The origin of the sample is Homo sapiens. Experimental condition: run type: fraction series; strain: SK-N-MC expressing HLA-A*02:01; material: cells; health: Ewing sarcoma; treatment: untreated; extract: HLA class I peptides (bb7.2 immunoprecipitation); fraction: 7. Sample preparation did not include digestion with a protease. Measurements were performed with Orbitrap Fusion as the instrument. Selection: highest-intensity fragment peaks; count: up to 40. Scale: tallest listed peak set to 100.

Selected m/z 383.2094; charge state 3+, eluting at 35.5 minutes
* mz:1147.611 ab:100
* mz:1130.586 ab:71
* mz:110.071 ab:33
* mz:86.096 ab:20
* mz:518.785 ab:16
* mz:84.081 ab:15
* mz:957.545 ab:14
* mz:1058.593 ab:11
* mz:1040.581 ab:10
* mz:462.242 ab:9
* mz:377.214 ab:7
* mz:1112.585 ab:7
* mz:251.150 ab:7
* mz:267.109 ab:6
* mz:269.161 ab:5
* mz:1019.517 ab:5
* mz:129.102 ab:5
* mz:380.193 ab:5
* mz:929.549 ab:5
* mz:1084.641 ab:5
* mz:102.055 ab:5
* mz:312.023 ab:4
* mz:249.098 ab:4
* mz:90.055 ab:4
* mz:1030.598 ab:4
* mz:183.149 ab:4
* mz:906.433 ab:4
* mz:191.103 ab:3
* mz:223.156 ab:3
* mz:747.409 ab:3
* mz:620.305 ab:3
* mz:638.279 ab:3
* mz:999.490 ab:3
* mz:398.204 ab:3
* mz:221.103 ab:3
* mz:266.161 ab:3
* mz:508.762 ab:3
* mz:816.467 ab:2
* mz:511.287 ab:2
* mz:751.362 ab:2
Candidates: {"KLHEEIEHL": 0.99}
PTMs: none
Chemical formula: C51H82N14O16
Theoretical neutral mass: 1146.6033 Da
Share of listed intensity explained: 51%
Bond coverage: 6 of 8
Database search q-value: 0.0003
Residues the ladder does not order: H3-E5
Peak annotations: 84.081 -> immonium K-NH3, 86.096 -> immonium L/I, 102.055 -> immonium E, 110.071 -> immonium H, 251.150 -> y2-H2O, 269.161 -> y2, 380.193 -> y3-H2O, 398.204 -> y3, 508.762 -> b8++, 511.287 -> y4, 620.305 -> b5-NH3, 751.362 -> y6-H2O, 906.433 -> y7, 999.490 -> b8-NH3, 1019.517 -> y8, 1147.611 -> p